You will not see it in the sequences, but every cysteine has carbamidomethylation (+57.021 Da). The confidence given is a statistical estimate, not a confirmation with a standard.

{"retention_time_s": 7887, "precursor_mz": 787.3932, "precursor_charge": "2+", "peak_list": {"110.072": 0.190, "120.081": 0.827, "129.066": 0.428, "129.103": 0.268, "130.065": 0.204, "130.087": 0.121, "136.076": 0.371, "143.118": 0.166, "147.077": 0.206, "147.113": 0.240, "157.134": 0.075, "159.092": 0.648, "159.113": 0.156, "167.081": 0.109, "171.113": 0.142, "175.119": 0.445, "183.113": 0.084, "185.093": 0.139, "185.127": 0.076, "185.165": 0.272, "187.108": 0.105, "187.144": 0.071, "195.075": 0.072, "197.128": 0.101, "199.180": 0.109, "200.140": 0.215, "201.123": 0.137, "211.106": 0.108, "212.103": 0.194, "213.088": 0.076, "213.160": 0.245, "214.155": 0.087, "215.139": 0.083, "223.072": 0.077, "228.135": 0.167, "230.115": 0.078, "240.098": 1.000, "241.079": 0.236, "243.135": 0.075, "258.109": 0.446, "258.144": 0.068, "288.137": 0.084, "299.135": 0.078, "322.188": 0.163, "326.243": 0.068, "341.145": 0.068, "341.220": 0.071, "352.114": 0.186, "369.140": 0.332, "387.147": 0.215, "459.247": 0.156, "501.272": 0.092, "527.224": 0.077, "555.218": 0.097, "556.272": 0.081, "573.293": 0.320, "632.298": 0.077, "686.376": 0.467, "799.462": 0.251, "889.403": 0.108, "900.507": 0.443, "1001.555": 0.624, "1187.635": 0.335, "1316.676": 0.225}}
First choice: EQEWTTIINHFR
ID confidence: near certain
Precursor mass error: +2.1 ppm | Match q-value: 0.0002 | Protein match: ABC transporter, class E (abce-1, Q9U2K8) | Residues: 148-159
Ion assignments: 110.072 immonium H, 120.081 immonium F, 159.092 immonium W, 175.119 y1, 187.144 TI-CO internal, 197.128 TI-H2O internal, 200.140 IN-CO internal, 215.139 TI internal, 228.135 IN internal, 230.115 a2, 240.098 b2-H2O, 241.079 b2-NH3, 258.109 b2, 288.137 WT internal, 322.188 y2, 341.220 IIN internal, 369.140 b3-H2O, 459.247 y3, 555.218 b4-H2O, 573.293 y4, 686.376 y5, 799.462 y6, 900.507 y7, 1001.555 y8, 1187.635 y9, 1316.676 y10

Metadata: The study covers Caenorhabditis elegans and Homo sapiens. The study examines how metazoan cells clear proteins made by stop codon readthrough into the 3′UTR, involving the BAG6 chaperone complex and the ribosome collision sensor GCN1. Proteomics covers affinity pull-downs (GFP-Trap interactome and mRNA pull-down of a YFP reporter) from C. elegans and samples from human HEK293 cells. Enzyme: trypsin. Recorded with HCD fragmentation (instrument: Q Exactive HF).